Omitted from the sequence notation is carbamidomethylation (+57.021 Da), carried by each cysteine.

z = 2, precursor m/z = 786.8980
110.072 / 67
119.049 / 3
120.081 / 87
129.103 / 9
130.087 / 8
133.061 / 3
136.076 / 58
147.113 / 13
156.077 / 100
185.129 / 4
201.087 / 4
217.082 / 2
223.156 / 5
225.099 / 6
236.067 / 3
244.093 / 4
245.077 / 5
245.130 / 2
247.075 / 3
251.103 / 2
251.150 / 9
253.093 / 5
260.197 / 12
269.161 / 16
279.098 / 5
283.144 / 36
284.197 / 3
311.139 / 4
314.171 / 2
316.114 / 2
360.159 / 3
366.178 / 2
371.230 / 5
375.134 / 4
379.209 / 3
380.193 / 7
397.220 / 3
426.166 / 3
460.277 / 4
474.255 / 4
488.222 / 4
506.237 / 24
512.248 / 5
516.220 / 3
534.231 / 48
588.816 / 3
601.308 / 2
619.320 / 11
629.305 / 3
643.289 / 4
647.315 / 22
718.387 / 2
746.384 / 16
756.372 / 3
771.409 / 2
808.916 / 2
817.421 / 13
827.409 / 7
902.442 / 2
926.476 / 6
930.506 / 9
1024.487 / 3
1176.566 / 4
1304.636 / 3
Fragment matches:
  156.077 y1
  269.161 y2
  397.220 y3
  512.248 y4
  643.289 y5
  756.372 y6
  827.409 y7
  926.476 y8
  588.816 y10(2+)
  534.231 b5
  647.315 b6
  746.384 b7
  817.421 b8
  930.506 b9
  1176.566 b11
  1304.636 b12
  251.150 y2-H2O
  379.209 y3-H2O
  380.193 y3-NH3
  516.220 b5-H2O
  629.305 b6-H2O
  506.237 a5
  619.320 a6
  718.387 a7
  185.129 int. AL
  225.099 int. DH-CO
  244.093 int. DQ
  245.130 int. LM
  247.075 int. MD
  253.093 int. DH
  284.197 int. LVA
  360.159 int. LMD
  366.178 int. DHL
  375.134 int. MDQ
  110.072 immonium H
Leading candidate: [-17.0265]-QAVDHLVALMDQLH
Assignment confidence: 99%
PTMs: cyclisation to pyroglutamate on the N-terminus; Elemental formula: C69H109N19O21S; Error: +3.1 ppm; Bond coverage: 10 of 13; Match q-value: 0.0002; Species: Vibrio anguillarum; Observed mass: 1571.781 Da; Residues whose order the peaks leave open: Q1-D4

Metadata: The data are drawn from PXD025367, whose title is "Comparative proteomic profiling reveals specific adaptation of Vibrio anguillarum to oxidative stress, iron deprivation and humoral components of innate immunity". Biological source: Vibrio anguillarum. Cleavage enzyme: trypsin. Fragment spectra were generated by HCD and measured on Q Exactive.